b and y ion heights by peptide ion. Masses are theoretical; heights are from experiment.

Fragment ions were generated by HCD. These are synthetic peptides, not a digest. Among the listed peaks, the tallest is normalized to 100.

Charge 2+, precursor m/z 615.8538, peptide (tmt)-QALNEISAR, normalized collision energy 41
985.552(11) (b7)
898.520(15) (b6)
873.479(44) (y8)
802.442(20) (y7)
785.435(100) (b5)
689.358(16) (y6)
656.393(72) (b4)
575.315(10) (y5)
542.350(54) (b3)
446.272(51) (y4)
429.266(70) (b2)
358.229(66) (b1)
333.188(17) (y3)
246.156(14) (y2)
175.119(93) (y1)

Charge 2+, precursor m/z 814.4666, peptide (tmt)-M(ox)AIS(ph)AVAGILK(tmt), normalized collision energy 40
900.608(18) (y7)
829.571(16) (y6)
730.502(57) (y5)
659.465(47) (y4)
602.444(13) (y3)
561.327(11) (b3)
489.360(71) (y2)
448.243(23) (b2)
415.289(6) (y6^2+)
377.206(31) (b1)
376.276(100) (y1)

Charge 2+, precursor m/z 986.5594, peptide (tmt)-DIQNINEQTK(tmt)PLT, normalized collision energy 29
1642.917(2) (b10)
1627.922(3) (y12)
1514.838(3) (y11)
1386.779(6) (y10)
1285.659(7) (b9)
1272.736(4) (y9)
1184.611(7) (b8)
1159.652(13) (y8)
1056.552(9) (b7)
1045.609(3) (y7)
927.510(30) (b6)
927.030(35) (b12^2+)
916.567(6) (y6)
870.488(6) (b11^2+)
821.962(100) (b10^2+)
814.464(3) (y12^2+)
813.467(24) (b5)
788.508(8) (y5)
700.383(16) (b4)
687.460(10) (y4)
586.340(14) (b3)
458.281(13) (b2)
345.197(21) (b1)
330.202(4) (y3)

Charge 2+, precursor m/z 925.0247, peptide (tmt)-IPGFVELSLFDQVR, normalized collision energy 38
1506.795(54) (y13)
1447.803(2) (b11)
1409.742(4) (y12)
1352.721(2) (y11)
1205.652(5) (y10)
1185.708(1) (b9)
1106.584(9) (y9)
1072.624(2) (b8)
985.592(2) (b7)
977.541(12) (y8)
872.508(6) (b6)
864.457(9) (y7)
777.425(4) (y6)
753.901(3) (y13^2+)
743.465(5) (b5)
664.341(5) (y5)
644.397(7) (b4)
517.273(5) (y4)
497.328(4) (b3)
440.307(2) (b2)
402.246(60) (y3)
343.254(100) (b1)
274.187(3) (y2)
175.119(20) (y1)

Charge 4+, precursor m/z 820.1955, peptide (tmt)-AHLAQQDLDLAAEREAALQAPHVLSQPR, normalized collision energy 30
1173.124(75) (b20^2+)
1137.606(50) (b19^2+)
1073.576(50) (b18^2+)
1017.034(25) (b17^2+)
993.531(50) (b7)
933.526(100) (y8)
860.456(25) (b22^3+)
836.474(25) (y7)
814.769(25) (b21^3+)
699.415(50) (y6)
611.325(50) (b9^2+)
600.346(50) (y5)
497.269(50) (b7^2+)
467.267(100) (y8^2+)

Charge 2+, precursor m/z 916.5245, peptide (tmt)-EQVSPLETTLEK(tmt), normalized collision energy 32
1473.836(16) (y11)
1456.773(26) (b11)
1345.778(22) (y10)
1327.731(10) (b10)
1246.709(70) (y9)
1214.647(12) (b9)
1159.677(85) (y8)
1113.599(13) (b8)
1062.624(7) (y7)
1012.551(29) (b7)
949.540(19) (y6)
883.509(17) (b6)
820.498(39) (y5)
770.425(3) (b5)
719.450(22) (y4)
673.372(100) (b4)
618.402(22) (y3)
586.340(84) (b3)
580.342(3) (y8^2+)
505.318(34) (y2)
487.271(82) (b2)
376.276(68) (y1)
359.213(51) (b1)

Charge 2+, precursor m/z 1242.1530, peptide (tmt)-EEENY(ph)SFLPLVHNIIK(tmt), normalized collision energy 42
1321.555(13) (b8)
1208.471(12) (b7)
1162.751(5) (y8)
1061.403(10) (b6)
974.371(8) (b5)
952.614(4) (y6)
853.546(15) (y5)
731.341(15) (b4)
716.487(12) (y4)
617.298(14) (b3)
602.444(12) (y3)
489.360(21) (y2)
488.255(18) (b2)
376.276(100) (y1)
359.213(20) (b1)

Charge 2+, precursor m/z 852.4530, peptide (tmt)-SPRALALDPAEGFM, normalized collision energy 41
1350.758(1) (b11)
1053.625(24) (b8)
938.598(3) (b7)
825.514(5) (b6)
754.477(2) (b5)
704.393(3) (b12^2+)
675.883(6) (b11^2+)
641.393(1) (b4)
611.361(7) (b10^2+)
575.843(11) (b9^2+)
570.356(2) (b3)
527.316(100) (b8^2+)
469.803(6) (b7^2+)
317.202(7) (b1)
297.127(6) (y2)
150.058(8) (y1)

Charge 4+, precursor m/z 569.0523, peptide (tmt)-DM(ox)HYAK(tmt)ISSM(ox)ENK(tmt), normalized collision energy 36
940.461(22) (y6)
853.429(17) (y5)
822.955(24) (y10^2+)
766.397(10) (y4)
754.403(16) (b9^2+)
741.424(52) (y9^2+)
710.887(16) (b8^2+)
705.905(20) (y8^2+)
667.371(18) (b7^2+)
643.671(4) (y12^3+)
629.291(71) (b3)
619.361(81) (y3)
610.829(23) (b6^2+)
552.283(9) (b10^3+)
503.271(13) (b9^3+)
492.233(32) (b2)
490.319(100) (y2)
474.260(13) (b8^3+)
445.249(31) (b7^3+)
432.200(31) (b5^2+)
427.218(7) (y5^2+)
407.555(58) (b6^3+)
396.681(39) (b4^2+)
383.702(9) (y4^2+)
376.276(76) (y1)
345.197(80) (b1)
315.149(83) (b3^2+)

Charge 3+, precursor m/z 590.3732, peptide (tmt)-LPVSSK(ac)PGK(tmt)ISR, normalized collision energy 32
1230.737(2) (y9)
886.567(8) (y6)
883.545(4) (b6)
798.000(6) (b11^2+)
789.514(1) (y5)
754.484(2) (b10^2+)
713.933(100) (y11^2+)
713.440(7) (b5)
697.942(2) (b9^2+)
665.406(3) (y10^2+)
626.407(4) (b4)
615.872(9) (y9^2+)
572.356(3) (y8^2+)
539.375(3) (b3)
528.840(2) (y7^2+)
443.787(11) (y6^2+)
343.254(45) (b1)
262.151(1) (y2)
175.119(8) (y1)

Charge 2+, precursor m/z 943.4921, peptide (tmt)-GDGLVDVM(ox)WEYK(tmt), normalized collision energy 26
1484.766(17) (y10)
1347.645(17) (b10)
1215.592(17) (y7)
1100.565(50) (y6)
885.488(33) (b7)
854.461(17) (y4)
786.419(100) (b6)
671.393(33) (b5)
668.382(17) (y3)
572.324(33) (b4)
539.339(50) (y2)
402.219(83) (b2)
376.276(33) (y1)

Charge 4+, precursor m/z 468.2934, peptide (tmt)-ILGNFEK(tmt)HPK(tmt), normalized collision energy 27
903.514(5) (b6)
774.471(4) (b5)
699.419(34) (b8^2+)
630.889(72) (b7^2+)
627.403(15) (b4)
622.382(7) (y6^2+)
610.387(4) (y3)
548.848(9) (y5^2+)
513.360(6) (b3)
509.973(6) (y9^3+)
498.966(2) (b9^3+)
484.326(15) (y4^2+)
473.328(100) (y2)
466.615(60) (b8^3+)
456.338(4) (b2)
453.271(3) (y7^3+)
415.257(5) (y6^3+)
376.276(21) (y1)
366.234(4) (y5^3+)
343.254(4) (b1)
323.220(15) (y4^3+)
305.697(9) (y3^2+)
237.168(55) (y2^2+)

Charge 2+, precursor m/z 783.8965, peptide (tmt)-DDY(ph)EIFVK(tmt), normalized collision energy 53
945.380(2) (b5)
832.296(19) (b4)
703.254(21) (b3)
622.413(3) (y3)
475.344(9) (y2)
460.224(100) (b2)
376.276(23) (y1)
345.197(43) (b1)

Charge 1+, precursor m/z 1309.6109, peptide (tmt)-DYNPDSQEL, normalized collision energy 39
1178.516(2) (b8)
1049.474(4) (b7)
921.415(6) (b6)
834.383(25) (b5)
719.356(8) (b4)
688.315(3) (y6)
622.303(52) (b3)
508.260(38) (b2)
345.197(100) (b1)
132.102(2) (y1)